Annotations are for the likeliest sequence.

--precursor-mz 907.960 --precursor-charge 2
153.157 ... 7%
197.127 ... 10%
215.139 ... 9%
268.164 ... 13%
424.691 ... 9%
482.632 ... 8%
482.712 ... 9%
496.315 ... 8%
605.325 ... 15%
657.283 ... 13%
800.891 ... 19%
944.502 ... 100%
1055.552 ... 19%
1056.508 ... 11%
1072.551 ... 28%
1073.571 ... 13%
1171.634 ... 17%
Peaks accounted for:
605.325	y_6
944.502	y_9 +PEI
1072.551	y_10 +Q
1171.634	y_11 +V
800.891	y_16^2
215.139	b_2 +IT
197.127	b_2-18
268.164	b_3-18
Likeliest peptide: ITADGGEVQPEITQASAK (fairly high, 90%)
Theoretical neutral mass: 1813.9058 Da | Matched intensity: 68% | Bond coverage: 5 of 17 | Organism: [Clostridium] asparagiforme | Measured neutral mass: 1813.905 Da | Residues whose order the peaks leave open: I1-T2, A3-E7, P10-I12, T13-K18

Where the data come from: Conditions of this sample: material: cell lysate; treatment: vehicle (DMSO); time: 4 h. Digestion of the proteins employed trypsin. MS/MS acquired on Orbitrap Fusion.